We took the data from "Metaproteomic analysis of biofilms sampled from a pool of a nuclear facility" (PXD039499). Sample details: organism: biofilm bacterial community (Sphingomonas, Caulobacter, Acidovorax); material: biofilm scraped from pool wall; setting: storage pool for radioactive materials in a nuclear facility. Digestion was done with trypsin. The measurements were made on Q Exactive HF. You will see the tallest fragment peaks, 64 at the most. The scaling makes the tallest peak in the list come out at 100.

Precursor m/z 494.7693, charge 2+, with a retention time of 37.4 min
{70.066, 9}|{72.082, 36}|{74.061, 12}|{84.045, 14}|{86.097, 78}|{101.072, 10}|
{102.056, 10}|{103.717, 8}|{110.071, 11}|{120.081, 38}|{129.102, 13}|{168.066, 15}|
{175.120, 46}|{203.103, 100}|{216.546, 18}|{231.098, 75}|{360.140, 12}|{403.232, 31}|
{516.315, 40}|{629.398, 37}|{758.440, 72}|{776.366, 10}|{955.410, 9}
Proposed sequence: TEELLLDR (0.99)
Error: +0.4 ppm
Share of listed intensity explained: 75%
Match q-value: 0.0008
Stretches of unproven order: T1-E2, L6-D7
Fragment ions:
{70.066, 9} (?)|{72.082, 36} (?)|{74.061, 12} (a(1)+)|{84.045, 14} (E-H2O immonium)|{86.097, 78} (L/I immonium)|{101.072, 10} (?)|
{102.056, 10} (E immonium)|{103.717, 8} (?)|{110.071, 11} (?)|{120.081, 38} (?)|{129.102, 13} (?)|{168.066, 15} (?)|
{175.120, 46} (y(1)+)|{203.103, 100} (a(2)+)|{216.546, 18} (?)|{231.098, 75} (b(2)+)|{360.140, 12} (b(3)+)|{403.232, 31} (y(3)+)|
{516.315, 40} (y(4)+)|{629.398, 37} (y(5)+)|{758.440, 72} (y(6)+)|{776.366, 10} (?)|{955.410, 9} (?)